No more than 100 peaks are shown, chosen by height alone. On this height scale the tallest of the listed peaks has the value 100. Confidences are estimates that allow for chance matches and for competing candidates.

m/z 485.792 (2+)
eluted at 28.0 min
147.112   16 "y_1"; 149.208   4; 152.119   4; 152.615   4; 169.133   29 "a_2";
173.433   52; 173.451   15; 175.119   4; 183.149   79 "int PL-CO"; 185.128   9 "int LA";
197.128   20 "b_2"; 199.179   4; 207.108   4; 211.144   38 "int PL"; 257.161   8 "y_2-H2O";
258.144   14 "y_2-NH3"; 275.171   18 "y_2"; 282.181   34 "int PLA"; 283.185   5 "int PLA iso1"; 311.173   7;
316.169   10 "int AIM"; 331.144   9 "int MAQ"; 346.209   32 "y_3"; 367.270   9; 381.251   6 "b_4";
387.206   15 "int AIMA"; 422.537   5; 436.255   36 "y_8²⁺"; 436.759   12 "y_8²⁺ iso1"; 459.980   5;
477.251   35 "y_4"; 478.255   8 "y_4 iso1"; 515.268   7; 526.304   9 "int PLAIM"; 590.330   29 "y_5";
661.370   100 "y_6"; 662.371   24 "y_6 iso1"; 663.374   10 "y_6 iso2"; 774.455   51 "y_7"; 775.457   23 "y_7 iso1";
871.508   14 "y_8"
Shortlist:
- VPLAIMAQK - 99%
PTMs: none
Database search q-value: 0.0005
Protein match: Aldehyde-alcohol dehydrogenase (adhE1, Q184F6)
Location: 52-60
Residues the ladder does not order: none

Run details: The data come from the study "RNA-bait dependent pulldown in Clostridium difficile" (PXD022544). The material is from Clostridioides difficile 630. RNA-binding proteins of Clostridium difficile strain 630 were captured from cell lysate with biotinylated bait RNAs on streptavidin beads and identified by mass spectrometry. The sample: strain: 630; material: cell lysate; extract: RNA-bait pull-down eluate (streptavidin beads). Proteins were subjected to digestion with trypsin. MS2 spectra: HCD, acquired on Orbitrap Fusion.